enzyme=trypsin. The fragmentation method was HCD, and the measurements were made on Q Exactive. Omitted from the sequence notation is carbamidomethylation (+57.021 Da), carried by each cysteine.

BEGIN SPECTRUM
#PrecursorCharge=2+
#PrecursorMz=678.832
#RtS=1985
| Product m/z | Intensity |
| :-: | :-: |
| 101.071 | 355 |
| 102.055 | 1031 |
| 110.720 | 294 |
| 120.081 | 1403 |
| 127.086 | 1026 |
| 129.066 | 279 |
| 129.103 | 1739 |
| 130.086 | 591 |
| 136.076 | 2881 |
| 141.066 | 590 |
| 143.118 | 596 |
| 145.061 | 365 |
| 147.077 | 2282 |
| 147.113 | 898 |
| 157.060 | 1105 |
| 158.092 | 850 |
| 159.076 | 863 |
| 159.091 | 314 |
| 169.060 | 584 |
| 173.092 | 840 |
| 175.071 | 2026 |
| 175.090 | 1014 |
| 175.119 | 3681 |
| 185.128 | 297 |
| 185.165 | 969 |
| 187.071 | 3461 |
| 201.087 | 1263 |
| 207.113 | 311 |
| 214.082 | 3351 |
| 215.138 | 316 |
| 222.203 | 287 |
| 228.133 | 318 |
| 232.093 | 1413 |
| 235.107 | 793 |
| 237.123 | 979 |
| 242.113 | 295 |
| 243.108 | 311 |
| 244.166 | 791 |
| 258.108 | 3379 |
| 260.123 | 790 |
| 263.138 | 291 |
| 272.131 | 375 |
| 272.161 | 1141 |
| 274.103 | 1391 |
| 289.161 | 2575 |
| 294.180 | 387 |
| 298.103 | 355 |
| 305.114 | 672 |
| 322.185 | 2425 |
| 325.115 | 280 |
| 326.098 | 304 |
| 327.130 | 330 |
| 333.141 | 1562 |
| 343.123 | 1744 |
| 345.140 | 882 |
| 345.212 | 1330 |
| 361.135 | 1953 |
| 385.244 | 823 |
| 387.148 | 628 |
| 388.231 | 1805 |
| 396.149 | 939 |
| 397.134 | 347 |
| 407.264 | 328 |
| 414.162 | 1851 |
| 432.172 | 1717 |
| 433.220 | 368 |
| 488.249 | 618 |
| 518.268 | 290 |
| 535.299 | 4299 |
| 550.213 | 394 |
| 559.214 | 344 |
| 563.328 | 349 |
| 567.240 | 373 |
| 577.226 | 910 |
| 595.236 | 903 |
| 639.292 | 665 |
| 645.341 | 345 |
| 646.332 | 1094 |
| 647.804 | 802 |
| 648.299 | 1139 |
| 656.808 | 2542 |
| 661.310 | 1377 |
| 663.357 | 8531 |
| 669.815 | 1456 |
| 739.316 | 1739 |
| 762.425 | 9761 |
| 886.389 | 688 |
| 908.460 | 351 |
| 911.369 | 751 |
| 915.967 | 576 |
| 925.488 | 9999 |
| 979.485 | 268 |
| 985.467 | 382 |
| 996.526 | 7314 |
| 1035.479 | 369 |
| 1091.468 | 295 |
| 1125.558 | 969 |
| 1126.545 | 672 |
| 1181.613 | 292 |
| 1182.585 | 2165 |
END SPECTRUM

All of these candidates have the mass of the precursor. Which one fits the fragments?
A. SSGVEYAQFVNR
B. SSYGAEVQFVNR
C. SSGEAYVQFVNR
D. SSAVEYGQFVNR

C. The b and y ion matches total 9 for A, 9 for B, 15 for C and 7 for D.

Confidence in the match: 0.99
Peak labels: 175.119 y1, 289.161 y2, 388.231 y3, 535.299 y4, 663.357 y5, 762.425 y6, 925.488 y7, 996.526 y8, 1125.558 y9, 1182.585 y10, 175.071 b2, 232.093 b3, 361.135 b4, 432.172 b5, 595.236 b6, 158.092 y1-NH3, 518.268 y4-NH3, 646.332 y5-NH3, 908.460 y7-NH3, 157.060 b2-H2O, 214.082 b3-H2O, 343.123 b4-H2O, 414.162 b5-H2O, 577.226 b6-H2O, 147.077 a2, 333.141 a4, 567.240 a6, 145.061 internal SG, 159.076 internal GE-CO, 169.060 internal GE-H2O, 173.092 internal EA-CO, 187.071 internal GE, 201.087 internal EA, 207.113 internal AY-CO, 228.133 internal VQ, 235.107 internal AY, 258.108 internal GEA, 263.138 internal YV, 274.103 internal SGE, 345.140 internal SGEA, 101.071 immonium Q, 102.055 immonium E, 120.081 immonium F, 136.076 immonium Y